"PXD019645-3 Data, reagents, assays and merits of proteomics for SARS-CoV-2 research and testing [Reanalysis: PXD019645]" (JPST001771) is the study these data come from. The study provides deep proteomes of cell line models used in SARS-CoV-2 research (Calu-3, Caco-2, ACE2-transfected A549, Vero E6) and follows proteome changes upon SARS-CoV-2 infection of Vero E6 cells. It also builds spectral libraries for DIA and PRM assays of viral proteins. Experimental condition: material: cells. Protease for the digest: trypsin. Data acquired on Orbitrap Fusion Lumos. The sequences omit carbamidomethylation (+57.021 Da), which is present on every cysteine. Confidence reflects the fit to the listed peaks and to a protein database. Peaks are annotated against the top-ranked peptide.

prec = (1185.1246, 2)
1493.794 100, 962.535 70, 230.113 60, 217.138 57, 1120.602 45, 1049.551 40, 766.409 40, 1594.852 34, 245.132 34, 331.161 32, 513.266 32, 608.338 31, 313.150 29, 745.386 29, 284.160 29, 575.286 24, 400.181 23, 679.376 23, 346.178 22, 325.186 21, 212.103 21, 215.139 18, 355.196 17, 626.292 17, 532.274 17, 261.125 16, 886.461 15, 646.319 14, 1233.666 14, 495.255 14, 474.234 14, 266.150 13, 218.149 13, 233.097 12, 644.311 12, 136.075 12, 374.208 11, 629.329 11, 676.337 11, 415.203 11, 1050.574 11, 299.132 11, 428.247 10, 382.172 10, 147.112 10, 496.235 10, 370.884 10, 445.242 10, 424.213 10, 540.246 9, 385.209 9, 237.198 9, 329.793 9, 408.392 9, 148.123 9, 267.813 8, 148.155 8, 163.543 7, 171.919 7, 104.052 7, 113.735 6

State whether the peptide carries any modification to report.
None.

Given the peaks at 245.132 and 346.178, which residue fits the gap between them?
The residue matching the gap of 101.046 is threonine (T), residue mass 101.048.

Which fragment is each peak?
y1+ (147.112), y2+ (218.149), y5+ (608.338), y6+ (679.376), y7+ (766.409), y9+ (962.535), y10+ (1049.551), y11+ (1120.602), y12+ (1233.666), y14+ (1493.794), y15+ (1594.852), b2+ (245.132), b3+ (346.178), b4+ (474.234), b5+ (575.286), y4-NH3+ (428.247), b6-H2O+ (644.311), a2+ (217.138), internal-TQ-H2O (212.103), internal-IT (215.139), internal-TQ (230.113), internal-PY (261.125), internal-SPV-H2O (266.150), internal-SPV (284.160), internal-TQT-H2O (313.150), internal-TQT (331.161), internal-ASPV (355.196), internal-PYI (374.208), internal-PYIA (445.242), internal-PYIAS (532.274), internal-PYIASP (629.329), internal-PVSAYQ (646.319), imm M (104.052), imm Y (136.075)

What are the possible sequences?
1) MITQTSITPYIASPVSAYQVAK: 99%

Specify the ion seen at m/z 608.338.
That peak, m/z 608.338, is y5+: the last 5 residues (YQVAK), charge 1+.

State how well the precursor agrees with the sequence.
Referenced to the computed m/z of 1185.1247, the error is -0.1 ppm.

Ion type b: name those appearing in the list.
b2, b3, b4 and b5.

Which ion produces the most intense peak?
m/z 1493.794 = y14+; the last 14 residues (PYIASPVSAYQVAK), charge 1+.